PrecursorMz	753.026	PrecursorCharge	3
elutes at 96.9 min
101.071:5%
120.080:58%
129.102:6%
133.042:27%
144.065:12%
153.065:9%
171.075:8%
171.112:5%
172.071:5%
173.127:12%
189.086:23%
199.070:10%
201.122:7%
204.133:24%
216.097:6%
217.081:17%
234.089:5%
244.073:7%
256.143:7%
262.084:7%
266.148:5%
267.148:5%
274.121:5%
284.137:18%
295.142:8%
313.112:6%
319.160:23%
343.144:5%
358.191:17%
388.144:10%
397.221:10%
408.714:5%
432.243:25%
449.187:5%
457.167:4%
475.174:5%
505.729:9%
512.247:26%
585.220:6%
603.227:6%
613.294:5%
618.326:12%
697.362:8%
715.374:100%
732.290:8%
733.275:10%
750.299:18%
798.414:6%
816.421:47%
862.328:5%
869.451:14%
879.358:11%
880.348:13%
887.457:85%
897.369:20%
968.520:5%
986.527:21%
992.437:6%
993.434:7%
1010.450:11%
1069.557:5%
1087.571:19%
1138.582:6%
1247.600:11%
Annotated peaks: 715.374 y6, 887.457 y8, 120.080 imm. F, 816.421 y7, 133.042 imm. C(cam), 512.247 int(PWLD), 432.243 y4, 204.133 y2, 189.086 a2, 319.160 y3, 986.527 y9, 897.369 b8, 1087.571 y10, 750.299 b7, 284.137 int(PW), 358.191 y6^2+, 217.081 b2, 869.451 y8-H2O, 880.348 b8-NH3, 173.127 int(TV-CO), 618.326 y5, 1247.600 y11, 879.358 b8-H2O, 1010.450 b9, 388.144 b4, 733.275 b7-NH3, 199.070 b2-H2O, 397.221 int(PWL), 295.142 int(FF), 697.362 y6-H2O, 732.290 b7-H2O, 201.122 int(TV), 993.434 b9-NH3, 256.143 int(PW-CO), 262.084 int(C[+57.0215]T), 244.073 int(C[+57.0215]T-H2O), 585.220 b6-H2O, 129.102 y1-H2O, 992.437 b9-H2O, 798.414 y7-H2O, 313.112 b3-H2O, 216.097 int(TN), 101.071 imm. Q, 274.121 int(LC[+57.0215]), 234.089 int(C[+57.0215]T-CO), 408.714 y7^2+, 267.148 int(FF-CO), 171.112 int(VA), 475.174 b5, 1069.557 y10-H2O, 968.520 y9-H2O, 172.071 int(NG), 457.167 b5-H2O
Rank 1: DTNGSQFFLC[+57.0215]TVATPWLDGK 0.99
Mods: carbamidomethylation on C10
Molecular formula: C101H149N25O32S
Calculated monoisotopic mass: 2256.0521 Da
Explained intensity: 92%
Bond coverage: 15 of 19
From protein: Peptidyl-prolyl cis-trans isomerase (AXG93_3932s1030, A0A176VHH1)
Order not fixed by the main ion series: D1-T2, N3-G4, Q6-F7, G19-K20

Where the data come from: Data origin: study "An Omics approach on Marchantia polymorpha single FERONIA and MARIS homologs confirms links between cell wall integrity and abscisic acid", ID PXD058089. The sample under study is from Marchantia polymorpha. Sample conditions: run type: fraction series; material: thallus with rhizoids; pooled conditions: Tak-1, Tak-2, Mpfer-1, Mpmri-1; extract: strong cation exchange fractionation; fraction: SCX fraction 5. The protease used was trypsin. The measurements used Q Exactive Plus as the mass spectrometer and HCD for fragmentation.